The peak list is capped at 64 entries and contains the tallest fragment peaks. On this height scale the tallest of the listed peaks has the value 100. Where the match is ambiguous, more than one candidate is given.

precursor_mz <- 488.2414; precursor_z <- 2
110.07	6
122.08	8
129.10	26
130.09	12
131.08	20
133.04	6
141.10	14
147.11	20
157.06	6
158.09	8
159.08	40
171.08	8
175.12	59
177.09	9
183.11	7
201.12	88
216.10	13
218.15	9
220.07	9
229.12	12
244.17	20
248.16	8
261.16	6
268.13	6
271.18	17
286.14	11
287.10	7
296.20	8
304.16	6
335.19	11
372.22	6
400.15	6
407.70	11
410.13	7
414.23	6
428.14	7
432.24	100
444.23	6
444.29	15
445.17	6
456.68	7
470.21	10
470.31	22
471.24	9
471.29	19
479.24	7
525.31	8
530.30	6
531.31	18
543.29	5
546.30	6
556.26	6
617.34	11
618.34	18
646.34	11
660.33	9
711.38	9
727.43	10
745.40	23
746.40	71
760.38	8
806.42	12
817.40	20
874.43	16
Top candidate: TGGNDVPSTK - firm
Modified residues: none
Calculated mass: 974.4669 Da
Bonds covered: 9 of 9
Protein match: Imidazoleglycerol-phosphate dehydratase (HIS3, O94153)
Residues: 192-201
Stretches of unproven order: none
Fragment assignments:
129.10	y(1)-H2O
130.09	y(1)-NH3
131.08	a(2)
147.11	y(1)
159.08	b(2)
216.10	b(3)
248.16	y(2)
268.13	int(PST-H2O)
286.14	int(PST)
287.10	int(GND)
335.19	y(3)
414.23	y(4)-H2O
428.14	b(5)-NH3
432.24	y(4)
445.17	b(5)
479.24	precursor-H2O++
531.31	y(5)
646.34	y(6)
760.38	y(7)
817.40	y(8)
874.43	y(9)

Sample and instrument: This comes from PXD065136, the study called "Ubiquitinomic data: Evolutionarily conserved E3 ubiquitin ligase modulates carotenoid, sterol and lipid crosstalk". Organism: Phaffia rhodozyma. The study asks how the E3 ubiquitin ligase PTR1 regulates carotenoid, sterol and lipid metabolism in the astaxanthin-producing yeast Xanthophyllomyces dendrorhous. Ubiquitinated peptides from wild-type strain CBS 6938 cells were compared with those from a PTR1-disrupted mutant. Proteolysis: trypsin. Instrument = Q Exactive HF-X; fragmentation = HCD.